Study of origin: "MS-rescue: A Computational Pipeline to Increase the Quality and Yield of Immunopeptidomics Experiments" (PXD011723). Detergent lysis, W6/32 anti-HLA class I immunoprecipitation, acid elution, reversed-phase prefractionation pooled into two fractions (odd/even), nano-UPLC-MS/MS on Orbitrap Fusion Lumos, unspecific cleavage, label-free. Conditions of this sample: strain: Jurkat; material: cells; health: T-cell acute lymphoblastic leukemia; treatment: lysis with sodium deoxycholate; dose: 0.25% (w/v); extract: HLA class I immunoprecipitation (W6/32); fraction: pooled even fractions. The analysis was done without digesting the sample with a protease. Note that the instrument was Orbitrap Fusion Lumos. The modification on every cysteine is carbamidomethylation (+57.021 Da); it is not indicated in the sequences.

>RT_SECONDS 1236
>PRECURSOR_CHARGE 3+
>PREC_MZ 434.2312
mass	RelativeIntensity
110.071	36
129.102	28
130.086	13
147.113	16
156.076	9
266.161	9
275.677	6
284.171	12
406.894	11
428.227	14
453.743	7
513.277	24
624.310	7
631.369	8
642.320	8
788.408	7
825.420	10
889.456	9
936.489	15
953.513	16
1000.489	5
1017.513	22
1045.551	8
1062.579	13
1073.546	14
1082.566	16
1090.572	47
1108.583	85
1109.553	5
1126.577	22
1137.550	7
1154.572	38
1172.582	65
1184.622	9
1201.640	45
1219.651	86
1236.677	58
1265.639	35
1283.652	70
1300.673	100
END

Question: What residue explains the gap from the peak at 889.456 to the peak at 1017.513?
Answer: For a gap of 128.057, the match is glutamine (Q), with residue mass 128.059.

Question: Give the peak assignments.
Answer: y1 = 147.113 | y2 = 284.171 | y4 = 513.277 | y5 = 642.320 | y9 = 1172.582 | b6 = 788.408 | b7 = 889.456 | b8 = 1017.513 | b9 = 1154.572 | y1-H2O = 129.102 | y1-NH3 = 130.086 | y2-H2O = 266.161 | y5-H2O = 624.310 | y9-CH4SO = 1108.583 | b8-CH4SO = 953.513 | b8-NH3 = 1000.489 | b9-CH4SO = 1090.572 | b9-NH3 = 1137.550 | a9 = 1126.577 | parent-H2O+++ = 428.227 | parent = 1300.673 | Imm-H = 110.071

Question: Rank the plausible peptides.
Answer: KM[+15.9949]RNLETQHK [99%]

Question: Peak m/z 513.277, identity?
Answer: Identity of m/z 513.277: y4 - the last 4 residues (TQHK), charge 1+.

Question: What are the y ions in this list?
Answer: y1, y2, y4, y5 and y9.

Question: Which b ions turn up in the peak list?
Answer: b6, b7, b8 and b9.